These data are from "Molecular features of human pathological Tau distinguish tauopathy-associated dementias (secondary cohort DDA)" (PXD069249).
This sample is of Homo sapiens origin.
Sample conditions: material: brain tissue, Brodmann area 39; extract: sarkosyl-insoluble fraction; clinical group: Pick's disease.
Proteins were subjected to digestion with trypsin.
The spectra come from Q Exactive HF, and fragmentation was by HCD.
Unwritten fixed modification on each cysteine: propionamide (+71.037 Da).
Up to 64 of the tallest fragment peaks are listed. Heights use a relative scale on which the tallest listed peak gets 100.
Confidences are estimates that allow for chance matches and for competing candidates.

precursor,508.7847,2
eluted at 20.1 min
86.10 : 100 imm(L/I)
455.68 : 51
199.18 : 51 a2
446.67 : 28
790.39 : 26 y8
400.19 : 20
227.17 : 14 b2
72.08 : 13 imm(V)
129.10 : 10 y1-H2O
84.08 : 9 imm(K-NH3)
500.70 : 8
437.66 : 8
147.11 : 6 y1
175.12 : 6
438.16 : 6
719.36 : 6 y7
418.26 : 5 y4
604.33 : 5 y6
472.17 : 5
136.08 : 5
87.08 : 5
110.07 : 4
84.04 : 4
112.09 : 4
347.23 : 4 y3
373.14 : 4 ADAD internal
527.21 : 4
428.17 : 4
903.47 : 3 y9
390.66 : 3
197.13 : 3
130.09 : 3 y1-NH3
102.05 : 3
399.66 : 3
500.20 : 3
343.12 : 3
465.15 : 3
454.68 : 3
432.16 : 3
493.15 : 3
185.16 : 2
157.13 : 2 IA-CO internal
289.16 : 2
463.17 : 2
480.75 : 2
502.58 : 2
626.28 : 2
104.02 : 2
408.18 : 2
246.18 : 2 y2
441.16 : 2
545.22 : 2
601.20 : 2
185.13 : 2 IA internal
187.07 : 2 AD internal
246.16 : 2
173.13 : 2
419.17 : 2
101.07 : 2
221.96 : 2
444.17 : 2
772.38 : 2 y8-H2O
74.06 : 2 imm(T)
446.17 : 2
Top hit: IIADADATVK (confidence 99%)
Mods: none
Calculated mass: 1015.5550 Da
Mass error: -0.1 ppm
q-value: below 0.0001
From protein: Laminin subunit alpha-2 (LAMA2, P24043)
Species: Homo sapiens
Neutral mass: 1015.555 Da
Order not shown by the fragments: A5-D6